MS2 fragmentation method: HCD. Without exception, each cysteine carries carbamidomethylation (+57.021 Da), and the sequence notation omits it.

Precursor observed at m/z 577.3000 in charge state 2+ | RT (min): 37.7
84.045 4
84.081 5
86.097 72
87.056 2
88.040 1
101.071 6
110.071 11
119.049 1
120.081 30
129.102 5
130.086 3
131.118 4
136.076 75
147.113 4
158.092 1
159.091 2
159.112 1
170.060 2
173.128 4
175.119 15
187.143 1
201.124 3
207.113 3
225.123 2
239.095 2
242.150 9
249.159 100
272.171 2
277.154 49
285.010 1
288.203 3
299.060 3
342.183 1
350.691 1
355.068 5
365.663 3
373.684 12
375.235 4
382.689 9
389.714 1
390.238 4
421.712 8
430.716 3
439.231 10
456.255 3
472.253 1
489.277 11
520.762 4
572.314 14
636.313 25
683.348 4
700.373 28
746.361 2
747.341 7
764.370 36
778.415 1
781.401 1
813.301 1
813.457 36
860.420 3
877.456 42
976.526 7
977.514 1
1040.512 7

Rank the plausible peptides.
LYLQM[Oxidation]NSLR (very likely)

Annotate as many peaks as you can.
249.159 a2; 136.076 imm. Y; 86.097 imm. L/I; 277.154 b2; 877.456 y7; 764.370 y6; 813.457 y7-CH4SO; 700.373 y6-CH4SO; 636.313 y5; 175.119 y1; 572.314 y5-CH4SO; 373.684 y6-H2O++; 489.277 y4; 439.231 y7++; 382.689 y6++; 242.150 int(LQ); 976.526 y8-CH4SO; 747.341 y6-NH3; 1040.512 y8; 101.071 imm. Q; 375.235 y3; 390.238 b3; 520.762 y8++; 173.128 int(SL-CO); 84.045 imm. Q-NH3; 430.716 y7-NH3++; 201.124 int(SL); 288.203 y2; 87.056 imm. N; 746.361 y6-H2O; 158.092 y1-NH3; 350.691 y6-CH4SO++; 472.253 y4-NH3